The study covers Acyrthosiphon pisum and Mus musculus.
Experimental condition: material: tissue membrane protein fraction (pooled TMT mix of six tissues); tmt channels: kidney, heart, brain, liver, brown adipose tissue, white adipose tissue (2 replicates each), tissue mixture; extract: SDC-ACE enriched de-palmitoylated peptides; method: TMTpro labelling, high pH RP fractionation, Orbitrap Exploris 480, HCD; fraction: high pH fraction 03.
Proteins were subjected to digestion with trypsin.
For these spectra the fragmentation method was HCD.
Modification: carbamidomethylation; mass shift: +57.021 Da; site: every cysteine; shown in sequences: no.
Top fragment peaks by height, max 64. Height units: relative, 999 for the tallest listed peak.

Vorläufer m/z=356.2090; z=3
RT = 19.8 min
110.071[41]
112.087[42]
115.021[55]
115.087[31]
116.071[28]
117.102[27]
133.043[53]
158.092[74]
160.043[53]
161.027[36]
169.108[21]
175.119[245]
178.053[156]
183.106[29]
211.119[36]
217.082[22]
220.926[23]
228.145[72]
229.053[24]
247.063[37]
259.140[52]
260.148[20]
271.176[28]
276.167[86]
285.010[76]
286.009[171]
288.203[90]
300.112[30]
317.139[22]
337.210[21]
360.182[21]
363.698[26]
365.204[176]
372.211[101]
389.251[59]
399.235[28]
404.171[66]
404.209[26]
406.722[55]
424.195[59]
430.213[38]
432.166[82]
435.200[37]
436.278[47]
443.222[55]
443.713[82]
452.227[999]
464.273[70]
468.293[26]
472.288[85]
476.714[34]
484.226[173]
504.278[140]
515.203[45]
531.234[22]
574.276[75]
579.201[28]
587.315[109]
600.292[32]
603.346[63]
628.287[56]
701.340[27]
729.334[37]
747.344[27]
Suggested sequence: ARHVVSEIR
Confidence in the match: confident
Modifications: none; Molecular formula: C45H79N17O13; Monoisotopic mass: 1065.6043 Da; Bonds covered: 6 of 8; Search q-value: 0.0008; From protein: Galactokinase (Galk1, Q9R0N0); Protein positions: 278-286; Protein's organism: Mus musculus; Neutral mass: 1065.605 Da
Annotated peaks: H immonium = 110.071, R-17 immonium = 112.087, y1-17 = 158.092, y1 = 175.119, b3(2+) = 183.106, b2-17 = 211.119, b2 = 228.145, y2-17 = 271.176, y2 = 288.203, a3 = 337.210, b3 = 365.204, y3-18 = 399.235, a4 = 436.278, b4 = 464.273, y4 = 504.278, y5 = 603.346